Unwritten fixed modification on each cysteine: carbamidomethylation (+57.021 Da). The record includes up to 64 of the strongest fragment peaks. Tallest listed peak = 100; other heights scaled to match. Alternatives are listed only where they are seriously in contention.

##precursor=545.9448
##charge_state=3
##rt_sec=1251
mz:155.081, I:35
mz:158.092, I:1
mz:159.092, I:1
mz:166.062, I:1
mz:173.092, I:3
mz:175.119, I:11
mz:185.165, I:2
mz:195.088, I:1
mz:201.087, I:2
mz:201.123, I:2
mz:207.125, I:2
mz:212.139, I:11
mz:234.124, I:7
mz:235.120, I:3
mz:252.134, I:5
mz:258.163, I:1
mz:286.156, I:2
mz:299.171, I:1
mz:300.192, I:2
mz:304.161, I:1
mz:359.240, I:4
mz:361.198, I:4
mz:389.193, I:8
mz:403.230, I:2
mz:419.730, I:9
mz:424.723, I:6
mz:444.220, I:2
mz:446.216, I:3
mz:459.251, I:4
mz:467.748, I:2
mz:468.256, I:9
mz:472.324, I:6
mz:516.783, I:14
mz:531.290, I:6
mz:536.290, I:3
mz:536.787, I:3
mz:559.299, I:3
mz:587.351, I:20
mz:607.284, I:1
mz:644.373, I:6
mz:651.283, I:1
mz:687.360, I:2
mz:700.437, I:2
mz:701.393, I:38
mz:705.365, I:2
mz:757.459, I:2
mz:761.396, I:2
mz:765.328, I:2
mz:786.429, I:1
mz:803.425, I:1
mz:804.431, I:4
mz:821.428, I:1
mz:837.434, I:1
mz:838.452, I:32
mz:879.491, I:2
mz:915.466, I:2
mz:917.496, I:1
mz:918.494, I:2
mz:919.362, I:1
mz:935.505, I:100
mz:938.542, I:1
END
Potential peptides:
1. AEQGHGANNGIDIAIR (confidence 90%)
Modifications: none
Monoisotopic mass: 1634.8125 Da
Precursor error: +0.1 ppm
Explained intensity: 13%
Cleavages seen: 9 of 15
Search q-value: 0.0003
Measured neutral mass: 1634.813 Da
Order taken from the database: A1-E2, Q3-A7, A14-I15
Assignments: y1-NH3 158.092; a2 173.092; y1 175.119; b2 201.087; y3 359.240; y4 472.324; y5 587.351; b7 651.283; y6 700.437; y7 757.459; b8 765.328; b10-NH3 919.362

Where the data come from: Origin (species): Nicotiana benthamiana. Protein cleavage by trypsin. Run on Q Exactive, fragmented with HCD.